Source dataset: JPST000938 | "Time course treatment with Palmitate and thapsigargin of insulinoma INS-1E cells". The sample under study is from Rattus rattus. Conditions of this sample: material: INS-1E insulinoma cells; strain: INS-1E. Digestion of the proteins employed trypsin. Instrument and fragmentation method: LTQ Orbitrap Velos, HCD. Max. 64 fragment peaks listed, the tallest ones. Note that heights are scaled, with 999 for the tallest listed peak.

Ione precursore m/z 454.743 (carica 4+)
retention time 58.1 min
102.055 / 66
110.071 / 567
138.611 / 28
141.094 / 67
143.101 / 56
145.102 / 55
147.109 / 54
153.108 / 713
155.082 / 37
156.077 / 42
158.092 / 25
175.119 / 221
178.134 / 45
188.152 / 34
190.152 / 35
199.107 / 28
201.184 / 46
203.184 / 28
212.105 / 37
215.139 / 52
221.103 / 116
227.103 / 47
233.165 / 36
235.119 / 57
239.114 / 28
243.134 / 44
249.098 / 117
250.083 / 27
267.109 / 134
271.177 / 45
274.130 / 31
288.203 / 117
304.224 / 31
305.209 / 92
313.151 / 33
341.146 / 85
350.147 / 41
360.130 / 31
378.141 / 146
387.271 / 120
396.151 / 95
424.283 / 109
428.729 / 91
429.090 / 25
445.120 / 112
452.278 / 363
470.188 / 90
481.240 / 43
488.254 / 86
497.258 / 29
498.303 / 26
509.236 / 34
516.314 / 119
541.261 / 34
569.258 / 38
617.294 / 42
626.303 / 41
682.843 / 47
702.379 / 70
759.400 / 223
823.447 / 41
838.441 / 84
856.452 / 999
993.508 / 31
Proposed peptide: [iTRAQ8plex]-FLEEHPGGEEVLR
How sure: 0.99
Modifications: an iTRAQ 8-plex tag on the N-terminus; Formula: C74[13C]7H126N21[15N]O25; Theoretical neutral mass: 1814.9470 Da; Bonds covered: 10 of 12; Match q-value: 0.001; Measured neutral mass: 1814.943 Da; Stretches of unproven order: G8-E9
Fragment assignments:
* 102.055 = Imm-E
* 110.071 = Imm-H
* 155.082 = int PG
* 158.092 = y1-NH3
* 175.119 = y1
* 212.105 = int PGG
* 215.139 = int LE-CO
* 235.119 = int HP
* 239.114 = int EH-CO
* 243.134 = int LE
* 249.098 = int EH-H2O
* 267.109 = int EH
* 271.177 = y2-NH3
* 288.203 = y2
* 305.209 = whole tag
* 341.146 = int PGGE
* 378.141 = int EEH-H2O
* 387.271 = y3
* 396.151 = int EEH
* 424.283 = a1
* 428.729 = y8++
* 452.278 = b1
* 470.188 = int PGGEE
* 488.254 = y9-H2O++
* 497.258 = y9++
* 498.303 = y4-H2O
* 509.236 = int LEEH
* 516.314 = y4
* 569.258 = int PGGEEV
* 617.294 = y11-H2O++
* 626.303 = y11++
* 682.843 = y12++
* 702.379 = y6
* 759.400 = y7
* 823.447 = b4
* 838.441 = y8-H2O
* 856.452 = y8
* 993.508 = y9